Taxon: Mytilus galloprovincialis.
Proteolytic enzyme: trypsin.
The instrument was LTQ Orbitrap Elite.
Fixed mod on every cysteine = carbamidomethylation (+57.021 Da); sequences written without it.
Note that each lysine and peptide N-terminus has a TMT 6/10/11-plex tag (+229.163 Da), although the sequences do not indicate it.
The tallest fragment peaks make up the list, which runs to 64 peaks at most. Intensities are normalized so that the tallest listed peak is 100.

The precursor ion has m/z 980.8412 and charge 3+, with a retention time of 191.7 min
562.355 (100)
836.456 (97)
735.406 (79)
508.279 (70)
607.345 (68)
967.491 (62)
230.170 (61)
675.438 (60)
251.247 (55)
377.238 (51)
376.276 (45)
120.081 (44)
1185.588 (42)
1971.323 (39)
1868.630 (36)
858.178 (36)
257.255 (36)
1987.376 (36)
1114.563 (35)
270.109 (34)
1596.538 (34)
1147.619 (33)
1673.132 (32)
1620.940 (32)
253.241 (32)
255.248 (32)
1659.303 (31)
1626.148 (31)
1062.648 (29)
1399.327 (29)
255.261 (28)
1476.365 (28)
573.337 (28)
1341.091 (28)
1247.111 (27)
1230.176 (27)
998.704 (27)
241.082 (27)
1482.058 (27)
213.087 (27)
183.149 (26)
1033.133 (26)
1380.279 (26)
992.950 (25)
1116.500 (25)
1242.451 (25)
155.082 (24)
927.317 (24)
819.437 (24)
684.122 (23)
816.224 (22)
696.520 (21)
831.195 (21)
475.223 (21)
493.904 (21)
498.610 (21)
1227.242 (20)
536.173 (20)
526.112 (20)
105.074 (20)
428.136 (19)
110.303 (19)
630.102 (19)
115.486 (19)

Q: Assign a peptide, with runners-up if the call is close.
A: FMVQTMFAPDGPIESQEQLWK 99%

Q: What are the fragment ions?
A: 562.355 [y2], 836.456 [b5], 735.406 [b4], 508.279 [b2], 607.345 [b3], 967.491 [b6], 230.170 [tag ion], 675.438 [y3], 377.238 [b1], 376.276 [y1], 120.081 [imm(F)], 1114.563 [b7], 270.109 [int. PDG]

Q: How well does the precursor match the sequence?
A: Calculated m/z: 980.8395; error: +1.7 ppm.

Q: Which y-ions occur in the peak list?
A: y1, y2 and y3.

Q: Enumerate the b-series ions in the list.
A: b1, b2, b3, b4, b5, b6 and b7.

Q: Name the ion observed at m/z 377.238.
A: The ion at m/z 377.238 is b1, corresponding to the first residue (F), charge 1+.